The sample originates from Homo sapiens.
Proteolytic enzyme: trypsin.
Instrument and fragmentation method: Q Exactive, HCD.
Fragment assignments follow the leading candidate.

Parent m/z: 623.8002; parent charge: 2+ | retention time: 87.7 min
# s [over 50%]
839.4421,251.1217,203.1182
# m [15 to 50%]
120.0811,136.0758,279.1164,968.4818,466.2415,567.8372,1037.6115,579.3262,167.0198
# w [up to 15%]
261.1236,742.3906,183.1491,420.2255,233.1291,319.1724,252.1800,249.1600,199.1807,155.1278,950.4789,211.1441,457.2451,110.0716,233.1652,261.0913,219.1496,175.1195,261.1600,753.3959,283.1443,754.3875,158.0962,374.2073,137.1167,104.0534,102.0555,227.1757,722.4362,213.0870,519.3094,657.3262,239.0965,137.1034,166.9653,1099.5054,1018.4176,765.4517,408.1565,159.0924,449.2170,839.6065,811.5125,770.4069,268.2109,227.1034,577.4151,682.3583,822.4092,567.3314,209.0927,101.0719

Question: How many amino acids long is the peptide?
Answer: 10 residues in total.

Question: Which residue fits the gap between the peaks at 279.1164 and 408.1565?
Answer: That is a gap of 129.0401, so it matches glutamate (E) (residue mass 129.0426).

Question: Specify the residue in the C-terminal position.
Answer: It is arginine (R).

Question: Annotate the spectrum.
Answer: 175.1195 (y1), 319.1724 (y3), 466.2415 (y4), 579.3262 (y5), 742.3906 (y6), 839.4421 (y7), 420.2255 (y7++), 968.4818 (y8), 279.1164 (b2), 408.1565 (b3), 449.2170 (y4-NH3), 822.4092 (y7-NH3), 950.4789 (y8-H2O), 251.1217 (a2), 209.0927 (int EP-H2O), 227.1034 (int EP), 233.1291 (int PY-CO), 233.1652 (int IF-CO), 261.0913 (int ME), 261.1236 (int PY), 261.1600 (int IF), 374.2073 (int PYI), 102.0555 (E immonium), 104.0534 (M immonium), 120.0811 (F immonium), 136.0758 (Y immonium)

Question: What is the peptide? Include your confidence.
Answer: FMEPYIFGSR, probability 99%